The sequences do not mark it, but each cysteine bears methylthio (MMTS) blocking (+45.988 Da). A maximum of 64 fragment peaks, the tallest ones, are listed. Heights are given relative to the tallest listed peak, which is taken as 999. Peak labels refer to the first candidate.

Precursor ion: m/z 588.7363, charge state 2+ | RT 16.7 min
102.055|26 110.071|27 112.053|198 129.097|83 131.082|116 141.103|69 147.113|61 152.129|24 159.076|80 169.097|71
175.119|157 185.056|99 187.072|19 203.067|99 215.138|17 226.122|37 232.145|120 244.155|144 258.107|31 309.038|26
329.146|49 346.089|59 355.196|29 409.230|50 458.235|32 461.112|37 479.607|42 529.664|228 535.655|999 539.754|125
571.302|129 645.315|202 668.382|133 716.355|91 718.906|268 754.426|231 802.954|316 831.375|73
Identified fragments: y1 = 147.113 | y6 = 645.315 | y7 = 716.355 | y8 = 831.375 | b3 = 346.089 | b4 = 461.112 | y3-H2O = 355.196 | a2 = 203.067 | imm E = 102.055
Suggested sequence: DDDDAGSQEPK
Match confidence: 80%
Neutral mass: 1175.458 Da

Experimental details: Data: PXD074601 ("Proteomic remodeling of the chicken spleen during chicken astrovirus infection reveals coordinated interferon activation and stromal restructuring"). Source organism: Gallus gallus. The sample: strain: specific-pathogen-free White Leghorn; material: spleen; time: 4 days post-infection. Protein digestion was performed with trypsin. For these measurements the instrument was Q Exactive.